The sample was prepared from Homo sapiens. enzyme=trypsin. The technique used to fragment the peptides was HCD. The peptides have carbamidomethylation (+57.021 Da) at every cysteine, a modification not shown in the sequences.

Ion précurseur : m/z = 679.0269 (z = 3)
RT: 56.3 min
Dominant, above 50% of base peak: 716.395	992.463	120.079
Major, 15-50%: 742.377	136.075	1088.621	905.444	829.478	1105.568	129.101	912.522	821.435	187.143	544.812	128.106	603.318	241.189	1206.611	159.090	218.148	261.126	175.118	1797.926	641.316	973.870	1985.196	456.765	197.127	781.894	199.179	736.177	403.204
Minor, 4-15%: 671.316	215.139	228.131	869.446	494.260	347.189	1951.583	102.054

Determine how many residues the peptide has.
Length: 17 residues.

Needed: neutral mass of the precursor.
First m/z − 1.00728, then × 3: 2034.059 Da.

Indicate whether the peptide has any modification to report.
Yes, list oxidation on M1.

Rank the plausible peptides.
M(ox)IKVDLITLSYTFFEAK - 99%

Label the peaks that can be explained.
b6: 716.395
y8: 992.463
Imm-F: 120.079
y6: 742.377
Imm-Y: 136.075
y7: 905.444
b7: 829.478
y9: 1105.568
y1-H2O: 129.101
b8-H2O: 912.522
int IT-CO: 187.143
b5: 603.318
y10: 1206.611
y2: 218.148
b2: 261.126
b8-H2O^2+: 456.765
b2-CH4SO: 197.127
int IT: 215.139
y4: 494.260
y3: 347.189
Imm-E: 102.054

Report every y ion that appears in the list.
y2, y3, y4, y6, y7, y8, y9 and y10.

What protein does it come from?
Cytochrome c oxidase assembly protein COX11, mitochondrial (COX11, Q9Y6N1), residues 249 to 265.